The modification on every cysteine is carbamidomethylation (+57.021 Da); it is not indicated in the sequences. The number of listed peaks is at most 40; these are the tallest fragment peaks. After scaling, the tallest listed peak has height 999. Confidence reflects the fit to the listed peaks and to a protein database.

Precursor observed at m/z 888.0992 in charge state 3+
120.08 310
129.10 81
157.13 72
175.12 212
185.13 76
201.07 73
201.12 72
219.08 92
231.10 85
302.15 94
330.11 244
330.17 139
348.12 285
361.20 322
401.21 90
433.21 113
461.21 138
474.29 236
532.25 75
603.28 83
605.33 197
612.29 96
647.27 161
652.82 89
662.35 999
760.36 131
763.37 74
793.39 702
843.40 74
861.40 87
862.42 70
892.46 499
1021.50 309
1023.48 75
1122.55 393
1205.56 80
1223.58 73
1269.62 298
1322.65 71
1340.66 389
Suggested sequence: MSEIADLTFNTVAFTEVMGMLWR
Probability: 99%
Modifications: none
Elemental formula: C119H184N28O35S3
Calculated mass: 2661.2641 Da
Matched intensity: 90%
Protein: Epsin-3 (EPN3, Q9H201)
Location: 40-62
Organism: Homo sapiens
Neutral mass: 2661.276 Da
Order not fixed by the main ion series: M1-S2, F9-V12
Assigned peaks: y1 175.12 | y2 361.20 | y3 474.29 | y4 605.33 | y5 662.35 | y6 793.39 | y7 892.46 | y8 1021.50 | y9 1122.55 | y10 1269.62 | y11 1340.66 | b2 219.08 | b3 348.12 | b4 461.21 | b5 532.25 | b6 647.27 | b7 760.36 | b8 861.40 | b2-H2O 201.07 | b3-H2O 330.11 | b8-H2O 843.40 | b11-H2O 1205.56 | a4 433.21 | internal-IA-CO 157.13 | internal-IA 185.13 | internal-TV 201.12 | internal-TE 231.10 | internal-SEI 330.17 | internal-SEIA 401.21 | immonium F 120.08

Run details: Organism of origin: Homo sapiens. Fragmentation type: HCD.